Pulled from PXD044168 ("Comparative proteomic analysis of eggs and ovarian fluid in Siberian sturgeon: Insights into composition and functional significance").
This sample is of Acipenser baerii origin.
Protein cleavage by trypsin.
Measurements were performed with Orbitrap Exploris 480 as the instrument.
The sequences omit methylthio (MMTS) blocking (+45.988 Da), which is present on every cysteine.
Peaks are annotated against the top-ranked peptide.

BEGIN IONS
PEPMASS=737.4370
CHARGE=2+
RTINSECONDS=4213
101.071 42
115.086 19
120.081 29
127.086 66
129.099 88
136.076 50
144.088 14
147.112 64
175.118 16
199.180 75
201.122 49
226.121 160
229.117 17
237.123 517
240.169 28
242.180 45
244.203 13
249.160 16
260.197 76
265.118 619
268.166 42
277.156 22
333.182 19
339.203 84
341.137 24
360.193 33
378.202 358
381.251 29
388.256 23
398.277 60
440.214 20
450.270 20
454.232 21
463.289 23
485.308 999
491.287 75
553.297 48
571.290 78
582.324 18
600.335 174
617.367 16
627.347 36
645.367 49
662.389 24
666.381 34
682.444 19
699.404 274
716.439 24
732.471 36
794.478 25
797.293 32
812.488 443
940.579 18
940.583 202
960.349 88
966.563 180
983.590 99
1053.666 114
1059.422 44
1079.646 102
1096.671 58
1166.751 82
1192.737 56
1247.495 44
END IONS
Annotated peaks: {"Q immonium": 101.071, "Y immonium": 136.076, "y1": 147.112, "internal PQ": 226.121, "a2": 237.123, "internal YL-CO": 249.160, "y2": 260.197, "b2": 265.118, "internal YL": 277.156, "internal PQI": 339.203, "b3-H2O": 360.193, "b3": 378.202, "y3": 388.256, "internal LLK(+43.01)": 398.277, "internal VDPQ": 440.214, "internal DPQI": 454.232, "a4": 463.289, "y4": 485.308, "b4": 491.287, "y5-H2O": 582.324, "y5": 600.335, "b5-NH3": 645.367, "b5": 662.389, "y6": 699.404, "y7-H2O": 794.478, "y7": 812.488, "y8-NH3": 966.563, "y8": 983.590, "y9-NH3": 1079.646, "y9": 1096.671, "y10-NH3": 1192.737}
Leading candidate: TYLLK(+43.01)IVDPQIK - 0.90
Modifications: carbamylation on K5
Chemical formula: C69H116N16O19
Monoisotopic mass: 1472.8603 Da
Error: -0.6 ppm
Precursor neutral mass: 1472.859 Da
Order taken from the database: T1-Y2